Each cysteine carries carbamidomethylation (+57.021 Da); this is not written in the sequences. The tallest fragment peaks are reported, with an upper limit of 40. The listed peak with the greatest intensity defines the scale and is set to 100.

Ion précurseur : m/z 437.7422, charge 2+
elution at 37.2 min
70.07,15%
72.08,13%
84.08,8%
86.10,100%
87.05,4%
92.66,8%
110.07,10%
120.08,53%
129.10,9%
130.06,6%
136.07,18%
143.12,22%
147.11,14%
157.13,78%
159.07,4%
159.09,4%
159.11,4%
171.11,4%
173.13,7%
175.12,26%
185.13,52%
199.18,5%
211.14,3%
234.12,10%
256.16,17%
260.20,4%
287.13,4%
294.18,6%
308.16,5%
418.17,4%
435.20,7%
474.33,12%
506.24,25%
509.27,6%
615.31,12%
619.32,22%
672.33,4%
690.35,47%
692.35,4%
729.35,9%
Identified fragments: imm L/I 86.10, a2 157.13, b2 185.13, y6 690.35, y1 175.12, y4 506.24, y5 619.32, b3 256.16, y3 435.20, y2-NH3 287.13, y3-NH3 418.17
Peptide call: ALALAMER [99%]
Mods: none
Theoretical neutral mass: 873.4742 Da
Intensity explained: 58%
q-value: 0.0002
Species: Homo sapiens
Residues the ladder does not order: A1-L2, M6-E7

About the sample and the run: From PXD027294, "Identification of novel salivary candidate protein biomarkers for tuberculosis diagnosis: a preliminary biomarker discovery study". Species of origin: Homo sapiens. Saliva from people presenting with symptoms suggestive of tuberculosis was profiled by label-free shotgun proteomics to find candidate diagnostic protein biomarkers. Eleven confirmed TB cases were age-matched with eleven patients with other respiratory diseases, and pooled TB and non-TB samples were also run. Recorded for this sample: material: saliva. Cleavage enzyme: trypsin. Fragmentation was carried out by HCD, with Q Exactive as the instrument.